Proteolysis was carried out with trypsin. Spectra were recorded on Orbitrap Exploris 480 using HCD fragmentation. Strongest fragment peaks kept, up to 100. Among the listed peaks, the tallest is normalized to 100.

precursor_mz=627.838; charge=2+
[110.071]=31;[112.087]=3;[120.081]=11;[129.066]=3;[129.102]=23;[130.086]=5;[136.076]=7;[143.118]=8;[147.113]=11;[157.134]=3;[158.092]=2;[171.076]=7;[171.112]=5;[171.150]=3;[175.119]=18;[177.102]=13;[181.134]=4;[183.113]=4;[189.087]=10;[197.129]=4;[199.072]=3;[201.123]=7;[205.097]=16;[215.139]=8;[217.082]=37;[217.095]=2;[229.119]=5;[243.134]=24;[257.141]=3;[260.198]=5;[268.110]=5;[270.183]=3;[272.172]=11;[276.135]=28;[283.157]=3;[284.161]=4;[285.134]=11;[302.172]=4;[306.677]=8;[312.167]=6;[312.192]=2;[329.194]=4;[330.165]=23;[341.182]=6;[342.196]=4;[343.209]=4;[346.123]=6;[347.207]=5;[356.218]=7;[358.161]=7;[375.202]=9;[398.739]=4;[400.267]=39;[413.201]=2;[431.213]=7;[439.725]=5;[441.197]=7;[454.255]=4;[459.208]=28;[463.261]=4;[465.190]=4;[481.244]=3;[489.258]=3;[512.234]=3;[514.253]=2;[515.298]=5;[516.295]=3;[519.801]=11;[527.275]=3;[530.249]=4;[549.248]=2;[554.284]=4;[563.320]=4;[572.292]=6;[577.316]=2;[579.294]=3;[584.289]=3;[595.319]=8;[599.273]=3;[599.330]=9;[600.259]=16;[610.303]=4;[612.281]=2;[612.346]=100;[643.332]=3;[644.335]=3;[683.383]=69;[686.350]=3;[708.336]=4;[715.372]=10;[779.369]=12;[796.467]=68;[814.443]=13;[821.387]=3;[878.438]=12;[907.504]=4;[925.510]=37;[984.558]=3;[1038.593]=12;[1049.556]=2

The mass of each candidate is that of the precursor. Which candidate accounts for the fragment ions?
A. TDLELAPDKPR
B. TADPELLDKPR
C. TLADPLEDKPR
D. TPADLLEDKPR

Option A, TDLELAPDKPR.

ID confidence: 0.99
Matched peaks:
112.087,imm R-NH3
158.092,y1-NH3
175.119,y1
189.087,a2
199.072,b2-H2O
201.123,internal-DL-CO
215.139,internal-LE-CO
217.082,b2
229.119,internal-DL
243.134,internal-LE
272.172,y2
302.172,a3
306.677,y5^2
330.165,b3
341.182,internal-PDK
342.196,y6^2
356.218,internal-LEL
358.161,internal-DLE
398.739,y7^2
400.267,y3
431.213,a4
441.197,b4-H2O
454.255,y8-H2O^2
459.208,b4
463.261,y8^2
515.298,y4
519.801,y9^2
554.284,b5-H2O
572.292,b5
577.316,y10^2
595.319,y5-NH3
612.346,y5
643.332,b6
683.383,y6
796.467,y7
907.504,y8-H2O
925.510,y8
1038.593,y9